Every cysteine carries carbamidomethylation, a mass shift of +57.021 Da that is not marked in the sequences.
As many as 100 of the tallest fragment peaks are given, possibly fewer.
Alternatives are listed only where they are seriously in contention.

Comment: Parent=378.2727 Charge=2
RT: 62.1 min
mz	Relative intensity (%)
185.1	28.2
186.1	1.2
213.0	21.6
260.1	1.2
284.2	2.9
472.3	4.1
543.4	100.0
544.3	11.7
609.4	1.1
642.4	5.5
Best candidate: LVAVLLK
Chance of being right: 99%
Modifications: none
Monoisotopic mass: 754.5317 Da
Precursor error: -1.1 ppm
Explained intensity: 99%
Backbone bonds with an ion: 5 of 6
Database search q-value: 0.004
Source protein: Large ribosomal subunit protein uL22 (rplV, Q601K9)
Position in protein: 25-31
Measured neutral mass: 754.531 Da
Fragment ions: 185.1 [a2], 213.0 [b2], 260.1 [y2], 284.2 [b3], 472.3 [y4], 543.4 [y5], 544.3 [y5 M+1], 609.4 [b6], 642.4 [y6]

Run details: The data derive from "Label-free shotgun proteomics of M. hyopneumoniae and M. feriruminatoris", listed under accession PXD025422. The study covers Mesomycoplasma hyopneumoniae 232 and Mycoplasma feriruminatoris. The proteins had been digested by trypsin. Measured on LTQ Orbitrap Velos (CID). Fragments were measured at unit resolution, so match them within 0.5 m/z.